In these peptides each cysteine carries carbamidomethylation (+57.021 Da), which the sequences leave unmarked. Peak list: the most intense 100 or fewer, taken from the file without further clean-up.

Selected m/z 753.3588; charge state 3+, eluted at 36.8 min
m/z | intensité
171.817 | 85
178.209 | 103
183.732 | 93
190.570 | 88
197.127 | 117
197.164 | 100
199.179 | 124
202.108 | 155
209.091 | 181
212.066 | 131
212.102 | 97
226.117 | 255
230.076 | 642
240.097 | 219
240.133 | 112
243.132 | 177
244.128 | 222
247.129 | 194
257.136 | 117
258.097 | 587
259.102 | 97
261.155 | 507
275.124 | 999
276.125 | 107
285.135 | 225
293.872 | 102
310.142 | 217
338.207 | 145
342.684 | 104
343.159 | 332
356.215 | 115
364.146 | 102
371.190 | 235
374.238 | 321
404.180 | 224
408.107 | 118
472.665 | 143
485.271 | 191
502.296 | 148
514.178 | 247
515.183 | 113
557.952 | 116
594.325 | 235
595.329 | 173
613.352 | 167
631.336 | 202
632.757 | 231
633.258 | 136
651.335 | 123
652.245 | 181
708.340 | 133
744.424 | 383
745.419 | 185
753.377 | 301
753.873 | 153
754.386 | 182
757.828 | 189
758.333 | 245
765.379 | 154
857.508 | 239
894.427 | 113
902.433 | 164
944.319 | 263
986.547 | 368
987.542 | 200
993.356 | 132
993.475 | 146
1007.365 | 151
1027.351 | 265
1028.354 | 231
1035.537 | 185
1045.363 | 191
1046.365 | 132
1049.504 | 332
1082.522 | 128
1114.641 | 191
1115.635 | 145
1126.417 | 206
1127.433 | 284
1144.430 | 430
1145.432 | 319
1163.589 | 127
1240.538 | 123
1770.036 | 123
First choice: HHFDDM[Dioxidation]ETVKEILEQLNK (probable, 85%)
Modified residues: dioxidation on M6; Elemental formula: C97H152N26O34S; Theoretical neutral mass: 2257.0685 Da; Precursor error: -6.2 ppm; Share of listed intensity explained: 52%; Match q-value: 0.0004; Taxon: Flavobacterium johnsoniae; Observed mass: 2257.055 Da
Labelled peaks:
int EI: 243.132
y2-NH3: 244.128
a2: 247.129
int HF-CO: 257.136
y2: 261.155
b2: 275.124
b2 iso1: 276.125
int HF: 285.135
int EIL-H2O: 338.207
int EIL: 356.215
int LEQ: 371.190
y3: 374.238
b3-H2O: 404.180
int DM[Dioxidation]E: 408.107
b7²⁺: 472.665
y4-NH3: 485.271
y4: 502.296
b8-H2O²⁺: 514.178
int HFDD: 515.183
y5: 631.336
b5: 652.245
y6: 744.424
b12²⁺: 757.828
b12²⁺ iso1: 758.333
y7: 857.508
b7: 944.319
y8: 986.547
y8 iso1: 987.542
b8-H2O: 1027.351
b8-H2O iso1: 1028.354
b8: 1045.363
b8 iso1: 1046.365
y9: 1114.641
y9 iso1: 1115.635
b9-H2O: 1126.417
b9: 1144.430
b9 iso1: 1145.432

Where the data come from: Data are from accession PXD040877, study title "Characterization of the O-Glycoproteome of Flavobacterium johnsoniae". The sample was sourced from Flavobacterium johnsoniae UW101. Recorded for this sample: strain: UW101; material: soluble fraction; extract: SDS-PAGE gel bands, trypsin digest. Proteolytic enzyme: trypsin. Note that the instrument was Orbitrap Fusion Lumos.